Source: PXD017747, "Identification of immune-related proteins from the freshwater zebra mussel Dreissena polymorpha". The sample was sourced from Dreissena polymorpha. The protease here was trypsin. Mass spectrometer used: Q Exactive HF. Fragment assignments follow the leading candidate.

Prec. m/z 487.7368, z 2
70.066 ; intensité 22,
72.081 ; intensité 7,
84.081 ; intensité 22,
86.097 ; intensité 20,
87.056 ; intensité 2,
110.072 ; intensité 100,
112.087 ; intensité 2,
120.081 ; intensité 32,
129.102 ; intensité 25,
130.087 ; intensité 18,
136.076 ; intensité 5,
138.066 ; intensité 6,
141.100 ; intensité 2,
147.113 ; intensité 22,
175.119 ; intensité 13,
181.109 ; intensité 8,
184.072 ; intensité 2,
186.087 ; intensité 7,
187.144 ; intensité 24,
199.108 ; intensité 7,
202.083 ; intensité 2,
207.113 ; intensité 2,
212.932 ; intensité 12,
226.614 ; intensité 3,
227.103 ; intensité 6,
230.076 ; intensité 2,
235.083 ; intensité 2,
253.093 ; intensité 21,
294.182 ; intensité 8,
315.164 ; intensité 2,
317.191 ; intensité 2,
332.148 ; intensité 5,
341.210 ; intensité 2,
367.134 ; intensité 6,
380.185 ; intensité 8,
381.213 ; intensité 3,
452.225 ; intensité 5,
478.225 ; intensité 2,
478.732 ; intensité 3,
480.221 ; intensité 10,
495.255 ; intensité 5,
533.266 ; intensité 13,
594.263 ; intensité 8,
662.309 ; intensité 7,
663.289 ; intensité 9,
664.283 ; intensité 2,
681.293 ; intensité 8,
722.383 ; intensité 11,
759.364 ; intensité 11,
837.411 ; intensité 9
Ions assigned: imm H (110.072) | imm F (120.081) | y1-H2O (129.102) | imm K-NH3 (84.081) | y1 (147.113) | b2 (253.093) | imm L/I (86.097) | y1-NH3 (130.087) | y7 (722.383) | b5 (480.221) | y8 (837.411) | b7-H2O (663.289) | b6 (594.263) | b7 (681.293) | y2 (294.182) | b4 (367.134) | b7-H2O²⁺ (332.148) | y4 (495.255) | a5 (452.225) | y3 (381.213) | parent-H2O²⁺ (478.732) | int. INS (315.164) | int. NS (202.083) | y4-NH3 (478.225) | imm N (87.056) | b2-H2O (235.083) | int. DGG (230.076) | b4²⁺ (184.072)
Candidate: HDGGINSFK
Est. probability: 0.99
Other candidates: none
Elemental formula: C42H63N13O14; Calculated mass: 973.4617 Da; Bond coverage: 7 of 8; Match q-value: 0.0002; Observed mass: 973.459 Da